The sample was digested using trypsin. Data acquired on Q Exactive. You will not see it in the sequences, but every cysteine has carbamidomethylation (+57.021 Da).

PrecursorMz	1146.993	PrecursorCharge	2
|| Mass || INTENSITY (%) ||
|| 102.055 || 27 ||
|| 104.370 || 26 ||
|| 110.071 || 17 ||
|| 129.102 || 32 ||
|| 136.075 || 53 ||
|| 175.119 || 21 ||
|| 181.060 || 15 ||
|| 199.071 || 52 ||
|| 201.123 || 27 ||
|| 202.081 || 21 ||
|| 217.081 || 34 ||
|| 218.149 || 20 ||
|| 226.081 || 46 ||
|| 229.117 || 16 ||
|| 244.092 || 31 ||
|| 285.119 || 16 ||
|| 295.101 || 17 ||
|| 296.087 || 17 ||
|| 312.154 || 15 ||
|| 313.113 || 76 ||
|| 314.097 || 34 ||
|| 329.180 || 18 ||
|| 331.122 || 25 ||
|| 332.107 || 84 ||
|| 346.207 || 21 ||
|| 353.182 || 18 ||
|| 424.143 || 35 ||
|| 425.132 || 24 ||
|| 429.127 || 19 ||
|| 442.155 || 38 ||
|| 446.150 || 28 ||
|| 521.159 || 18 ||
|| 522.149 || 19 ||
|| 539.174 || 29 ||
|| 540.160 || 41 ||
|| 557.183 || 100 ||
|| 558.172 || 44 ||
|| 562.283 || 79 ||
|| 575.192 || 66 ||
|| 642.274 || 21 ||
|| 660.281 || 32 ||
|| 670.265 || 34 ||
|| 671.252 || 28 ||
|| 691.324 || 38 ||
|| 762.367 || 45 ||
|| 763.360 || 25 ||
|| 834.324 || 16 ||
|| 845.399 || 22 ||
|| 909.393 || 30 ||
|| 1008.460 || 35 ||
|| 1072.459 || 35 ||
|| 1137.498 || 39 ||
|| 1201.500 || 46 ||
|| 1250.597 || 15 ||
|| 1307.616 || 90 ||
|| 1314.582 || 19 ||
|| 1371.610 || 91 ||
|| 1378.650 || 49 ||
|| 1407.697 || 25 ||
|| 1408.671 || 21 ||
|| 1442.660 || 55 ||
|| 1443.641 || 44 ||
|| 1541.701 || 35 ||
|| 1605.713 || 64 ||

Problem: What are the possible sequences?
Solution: ENSEDIYAGIEYM[+15.9949]AESEQAK
Estimated confidence: very strong
Could also be: none

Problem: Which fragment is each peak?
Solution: a1 102.055, y1-H2O 129.102, immonium Y 136.075, int. SE-H2O 199.071, y2-NH3 201.123, int. NS 202.081, int. SE 217.081, y2 218.149, b2-H2O 226.081, int. DI 229.117, b2 244.092, b3-H2O 313.113, b3-NH3 314.097, y3-NH3 329.180, b3 331.122, int. SED 332.107, y3 346.207, b4-H2O 442.155, int. NSED 446.150, b5-H2O 557.183, b5-NH3 558.172, y5 562.283, b5 575.192, b6-H2O 670.265, b6-NH3 671.252, y6 691.324, y7 762.367, b7-NH3 834.324, y8-CH4SO 845.399, y8 909.393, y9-CH4SO 1008.460, y9 1072.459, y10-CH4SO 1137.498, y10 1201.500, y12-CH4SO 1307.616, y11 1314.582, y12 1371.610, y13-CH4SO 1378.650, y13 1442.660, y14-CH4SO 1541.701, y14 1605.713

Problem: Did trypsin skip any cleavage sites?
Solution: The peptide contains none.

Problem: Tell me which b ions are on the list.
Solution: b2, b3 and b5.

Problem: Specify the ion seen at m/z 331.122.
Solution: The identity of the m/z 331.122 peak is b3: the first 3 residues (ENS), charge 1+.